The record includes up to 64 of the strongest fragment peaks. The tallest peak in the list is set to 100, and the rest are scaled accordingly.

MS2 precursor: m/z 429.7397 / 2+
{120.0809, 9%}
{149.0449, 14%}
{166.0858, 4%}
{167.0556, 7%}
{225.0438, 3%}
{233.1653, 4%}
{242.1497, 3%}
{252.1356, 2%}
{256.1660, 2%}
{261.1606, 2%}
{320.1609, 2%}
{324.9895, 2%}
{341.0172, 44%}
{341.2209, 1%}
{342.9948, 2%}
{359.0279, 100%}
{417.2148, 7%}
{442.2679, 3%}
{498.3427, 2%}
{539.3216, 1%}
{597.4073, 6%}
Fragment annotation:
- 166.0858: y1+ +F
- 320.1609: y3+ +PG
- 417.2148: y4+ +P
- 242.1497: b2+ +IQ
- 341.2209: b3+ +V
- 442.2679: b4+ +T
- 539.3216: b5+ +P
- 120.0809: F immonium
Best candidate: IQVTPPGF - 85%
Modifications: none
Calculated monoisotopic mass: 857.4647 Da
Precursor error: +0.2 ppm
Bond coverage: 5 of 7
Source protein: X-ray repair cross-complementing protein 6 (XRCC6, P12956)
Residues: 425-432
Taxon: Homo sapiens
Precursor neutral mass: 857.465 Da
Specificity: one end was not made by the enzyme

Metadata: Source organism: Homo sapiens. The sample: strain: HEK293T; material: cell lysate immunoprecipitate; genotype: overexpression of tagged ZMYND8, ubiquitin and SPOP. Digested with trypsin. Note that the instrument was LTQ Orbitrap Elite. Where isotope peaks gave a fragment's charge, it was converted to its singly charged m/z.